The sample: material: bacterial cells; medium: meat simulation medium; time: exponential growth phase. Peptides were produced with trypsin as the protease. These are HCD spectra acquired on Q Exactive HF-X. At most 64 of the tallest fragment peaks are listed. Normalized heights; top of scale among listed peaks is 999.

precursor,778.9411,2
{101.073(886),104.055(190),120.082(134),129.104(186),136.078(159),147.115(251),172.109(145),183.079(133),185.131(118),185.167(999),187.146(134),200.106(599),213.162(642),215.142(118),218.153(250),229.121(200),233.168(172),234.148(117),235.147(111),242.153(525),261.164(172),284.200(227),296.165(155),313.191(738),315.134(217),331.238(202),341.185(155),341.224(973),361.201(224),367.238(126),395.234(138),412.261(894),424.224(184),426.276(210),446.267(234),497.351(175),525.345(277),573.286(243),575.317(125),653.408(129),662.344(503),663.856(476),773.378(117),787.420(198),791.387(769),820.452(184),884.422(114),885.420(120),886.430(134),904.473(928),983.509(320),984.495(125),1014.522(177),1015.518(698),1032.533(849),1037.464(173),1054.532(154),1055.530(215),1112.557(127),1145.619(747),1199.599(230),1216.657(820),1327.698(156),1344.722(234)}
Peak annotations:
- y1, 147.12
- y2, 218.15
- y3, 331.24
- y4, 446.27
- y5, 575.32
- y6, 662.34
- y7, 791.39
- y8, 904.47
- y9, 1032.53
- y10, 1145.62
- y11, 1216.66
- y12, 1344.72
- b2, 213.16
- b3, 341.22
- b4, 412.26
- b5, 525.35
- b6, 653.41
- y1-H2O, 129.10
- y7-H2O, 773.38
- y9-H2O, 1014.52
- y12-NH3, 1327.70
- y12-H2O++, 663.86
- b4-NH3, 395.23
- a2, 185.17
- a5, 497.35
- int QA-CO, 172.11
- int AL, 185.13
- int QA, 200.11
- int DL, 229.12
- int LQ, 242.15
- int LQA, 313.19
- int LQAL, 426.28
- Q immonium, 101.07
Proposed sequence: VLQALQIESEDLAK (99%)
Molecular formula: C68H117N17O24; Calculated mass: 1555.8457 Da; Error: +14.1 ppm; Share of listed intensity explained: 72%; Backbone bonds with an ion: 12 of 13; Taxon: Leuconostoc gasicomitatum